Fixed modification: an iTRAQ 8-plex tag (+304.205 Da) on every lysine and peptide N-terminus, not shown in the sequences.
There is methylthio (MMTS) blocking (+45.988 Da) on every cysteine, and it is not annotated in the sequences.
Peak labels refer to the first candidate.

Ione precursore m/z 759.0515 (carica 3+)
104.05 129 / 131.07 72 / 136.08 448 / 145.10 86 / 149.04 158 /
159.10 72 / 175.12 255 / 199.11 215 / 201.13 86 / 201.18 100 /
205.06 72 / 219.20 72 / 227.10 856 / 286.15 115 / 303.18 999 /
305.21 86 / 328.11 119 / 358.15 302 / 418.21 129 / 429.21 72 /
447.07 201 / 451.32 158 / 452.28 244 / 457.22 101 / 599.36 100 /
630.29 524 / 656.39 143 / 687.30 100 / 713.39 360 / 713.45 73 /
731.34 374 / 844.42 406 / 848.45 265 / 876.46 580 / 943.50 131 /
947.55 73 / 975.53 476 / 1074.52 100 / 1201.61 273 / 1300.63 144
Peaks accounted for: 175.12 [y1 +R]; 303.18 [y2 +Q]; 418.21 [y3 +D]; 630.29 [y5 +PD]; 731.34 [y6 +T]; 844.42 [y7 +L]; 943.50 [y8 +V]; 1074.52 [y9 +M]; 1300.63 [y11 +PE]; 452.28 [b1 +F]; 599.36 [b2 +F]; 656.39 [b3 +G]; 713.39 [b4 +G]; 876.46 [b5 +Y]; 975.53 [b6 +V]; 1201.61 [b8 +PE]; 286.15 [y2-17]; 199.11 [internal-TP]; 227.10 [internal-PE]; 328.11 [internal-PDD]; 358.15 [internal-PEM]; 457.22 [internal-VPEM]; 104.05 [imm(M)]; 136.08 [imm(Y)]
What it could be:
- FFGGYVPEMVLTPDDQR - 99%
Calculated monoisotopic mass: 2274.1298 Da
Intensity explained: 81%
Backbone bonds with an ion: 14 of 16
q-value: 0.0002

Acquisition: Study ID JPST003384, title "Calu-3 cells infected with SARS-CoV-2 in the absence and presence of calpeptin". Organism(s): Homo sapiens. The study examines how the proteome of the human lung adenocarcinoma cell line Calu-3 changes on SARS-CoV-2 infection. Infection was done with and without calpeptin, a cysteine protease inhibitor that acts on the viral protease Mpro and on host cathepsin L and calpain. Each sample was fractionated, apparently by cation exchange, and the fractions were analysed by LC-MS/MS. Recorded for this sample: strain: Calu-3; material: cells. For digestion, trypsin was used. The instrument was TripleTOF 5600.